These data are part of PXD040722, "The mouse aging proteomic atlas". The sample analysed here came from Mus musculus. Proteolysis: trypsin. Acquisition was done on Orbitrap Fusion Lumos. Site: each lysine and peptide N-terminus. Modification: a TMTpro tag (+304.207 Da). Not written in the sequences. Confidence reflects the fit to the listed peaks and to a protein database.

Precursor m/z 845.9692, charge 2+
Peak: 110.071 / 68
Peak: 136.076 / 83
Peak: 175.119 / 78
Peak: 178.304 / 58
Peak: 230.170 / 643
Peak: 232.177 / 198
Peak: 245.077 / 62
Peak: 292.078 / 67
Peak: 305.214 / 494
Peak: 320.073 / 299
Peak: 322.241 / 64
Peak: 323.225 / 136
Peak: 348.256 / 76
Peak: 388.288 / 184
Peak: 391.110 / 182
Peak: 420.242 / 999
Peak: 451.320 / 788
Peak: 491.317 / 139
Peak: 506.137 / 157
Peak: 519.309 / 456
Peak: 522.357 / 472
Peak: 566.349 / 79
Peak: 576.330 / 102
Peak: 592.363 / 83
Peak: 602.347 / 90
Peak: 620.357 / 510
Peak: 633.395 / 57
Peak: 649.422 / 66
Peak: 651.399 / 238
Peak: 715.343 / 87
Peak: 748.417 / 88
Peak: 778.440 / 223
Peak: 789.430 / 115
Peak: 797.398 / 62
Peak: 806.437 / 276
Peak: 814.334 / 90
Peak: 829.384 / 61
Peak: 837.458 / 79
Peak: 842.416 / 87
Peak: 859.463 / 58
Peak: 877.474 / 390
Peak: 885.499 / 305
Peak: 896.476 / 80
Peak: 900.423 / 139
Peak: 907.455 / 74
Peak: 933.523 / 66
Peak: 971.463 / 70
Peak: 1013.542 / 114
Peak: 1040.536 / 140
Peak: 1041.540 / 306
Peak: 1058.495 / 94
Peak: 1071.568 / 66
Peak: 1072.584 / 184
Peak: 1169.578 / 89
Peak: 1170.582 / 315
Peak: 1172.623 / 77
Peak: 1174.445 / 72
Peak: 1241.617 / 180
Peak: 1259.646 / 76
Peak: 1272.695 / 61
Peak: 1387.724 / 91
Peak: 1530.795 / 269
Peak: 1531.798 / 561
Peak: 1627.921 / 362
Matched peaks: 451.320 [y1 +K], 522.357 [y2 +A], 651.399 [y3 +E], 885.499 [y5 +AY], 1172.623 [y7 +TW], 420.242 [b1 +D], 519.309 [b2 +V], 620.357 [b3 +T], 806.437 [b4 +W], 877.474 [b5 +A], 1040.536 [b6 +Y], 1169.578 [b7 +E], 602.347 [b3-H2O], 859.463 [b5-H2O], 491.317 [a2], 592.363 [a3], 778.440 [a4], 837.458 [precursor-NH3++], 136.076 [Imm-Y], 305.214 [intact tag]
Possible peptides:
1) DVTWAYEAK (99%)
Molecular formula: C66[13C]14H121N13[15N]4O22
Theoretical neutral mass: 1689.9223 Da
Precursor mass error: +0.9 ppm
Share of listed intensity explained: 49%
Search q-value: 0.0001
Taxon: Mus musculus
Order taken from the database: none